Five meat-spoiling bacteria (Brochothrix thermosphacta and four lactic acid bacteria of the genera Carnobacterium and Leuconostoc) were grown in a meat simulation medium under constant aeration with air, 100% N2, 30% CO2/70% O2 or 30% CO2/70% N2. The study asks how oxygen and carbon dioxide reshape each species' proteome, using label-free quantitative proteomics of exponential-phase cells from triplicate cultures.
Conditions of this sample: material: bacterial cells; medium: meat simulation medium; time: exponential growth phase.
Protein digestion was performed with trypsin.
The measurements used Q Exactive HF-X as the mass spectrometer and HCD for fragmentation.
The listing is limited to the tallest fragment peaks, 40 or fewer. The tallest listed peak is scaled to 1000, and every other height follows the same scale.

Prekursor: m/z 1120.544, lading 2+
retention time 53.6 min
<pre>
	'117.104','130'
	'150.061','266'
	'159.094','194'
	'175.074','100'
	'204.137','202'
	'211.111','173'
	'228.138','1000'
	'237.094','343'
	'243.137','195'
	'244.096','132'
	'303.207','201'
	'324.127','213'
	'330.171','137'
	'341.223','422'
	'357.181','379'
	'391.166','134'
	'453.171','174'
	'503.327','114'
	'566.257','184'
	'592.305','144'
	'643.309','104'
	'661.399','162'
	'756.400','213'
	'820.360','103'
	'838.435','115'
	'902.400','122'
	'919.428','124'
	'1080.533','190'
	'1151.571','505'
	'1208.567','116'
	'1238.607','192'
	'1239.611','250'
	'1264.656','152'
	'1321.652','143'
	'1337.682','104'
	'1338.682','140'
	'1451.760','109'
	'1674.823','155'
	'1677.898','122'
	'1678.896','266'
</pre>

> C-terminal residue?
Methionine, i.e. M.

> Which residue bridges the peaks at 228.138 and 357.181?
It works out to 129.043, which fits glutamate (E) (residue mass 129.043).

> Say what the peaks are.
y1 = 150.061, y2 = 237.094, y3 = 324.127, y4 = 453.171, y5 = 566.257, y11 = 1208.567, y12 = 1321.652, b2 = 228.138, b3 = 357.181, b7 = 820.360, b8 = 919.428, b15 = 1674.823, b2-17 = 211.111, b8-17 = 902.400, internal SS = 175.074, internal IE = 243.137, internal NE = 244.096, internal IES = 330.171, internal NEF = 391.166

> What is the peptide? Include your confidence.
INEFNSDVLNDKDAVIESSM
How sure: near certain, 99%
Could also be: none found
Further peaks fit a co-eluting peptide: ANWGSDDC(cam)AIAC(cam)C(cam)VSATVVGK [z=2] - y2 = 204.137, y3 = 303.207, y5 = 503.327, y7 = 661.399, y10 = 1080.533, y11 = 1151.571, y12 = 1264.656